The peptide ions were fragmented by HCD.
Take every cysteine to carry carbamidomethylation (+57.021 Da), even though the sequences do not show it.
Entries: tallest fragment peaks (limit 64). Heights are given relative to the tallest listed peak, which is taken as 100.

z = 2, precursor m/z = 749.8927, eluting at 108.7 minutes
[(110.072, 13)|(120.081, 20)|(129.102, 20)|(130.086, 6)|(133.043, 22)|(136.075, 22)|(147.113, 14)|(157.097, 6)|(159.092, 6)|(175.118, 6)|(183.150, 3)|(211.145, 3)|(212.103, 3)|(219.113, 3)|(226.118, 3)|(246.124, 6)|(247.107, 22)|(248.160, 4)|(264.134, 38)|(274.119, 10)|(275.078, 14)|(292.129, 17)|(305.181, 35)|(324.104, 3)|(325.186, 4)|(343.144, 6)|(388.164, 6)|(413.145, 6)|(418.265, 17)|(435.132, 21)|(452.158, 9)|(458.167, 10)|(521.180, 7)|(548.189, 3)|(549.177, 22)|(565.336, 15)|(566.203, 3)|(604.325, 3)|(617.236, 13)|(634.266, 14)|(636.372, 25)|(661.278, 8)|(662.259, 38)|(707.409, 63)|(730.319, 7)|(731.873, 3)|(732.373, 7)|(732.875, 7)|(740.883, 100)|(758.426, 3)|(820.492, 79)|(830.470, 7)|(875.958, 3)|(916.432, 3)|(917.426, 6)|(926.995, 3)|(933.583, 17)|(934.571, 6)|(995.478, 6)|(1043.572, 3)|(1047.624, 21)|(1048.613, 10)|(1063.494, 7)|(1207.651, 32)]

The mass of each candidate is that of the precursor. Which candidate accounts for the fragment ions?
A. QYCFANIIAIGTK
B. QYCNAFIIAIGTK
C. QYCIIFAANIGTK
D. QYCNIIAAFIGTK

D fits best. The b and y ions that match come to 9 for A, 11 for B, 9 for C and 15 for D.

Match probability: 0.99
Labelled peaks: y(1) +K 147.11 | y(2) +T 248.16 | y(3) +G 305.18 | y(4) +I 418.27 | y(5) +F 565.34 | y(6) +A 636.37 | y(7) +A 707.41 | y(8) +I 820.49 | y(9) +I 933.58 | y(10) +N 1047.62 | y(11) +C 1207.65 | y(11) 2+ 604.33 | b(2) +QY 292.13 | b(3) +C 452.16 | b(4) +N 566.20 | y(1)-H2O 129.10 | y(1)-NH3 130.09 | b(2)-H2O 274.12 | b(3)-NH3 435.13 | b(4)-H2O 548.19 | b(4)-NH3 549.18 | b(5)-H2O 661.28 | b(5)-NH3 662.26 | b(8)-H2O 916.43 | b(8)-NH3 917.43 | b(9)-H2O 1063.49 | a(2) 264.13 | parent-H2O 2+ 740.88 | int AF 219.11 | int YC 324.10 | int CNI 388.16 | imm. F 120.08 | imm. C(cam) 133.04 | imm. Y 136.08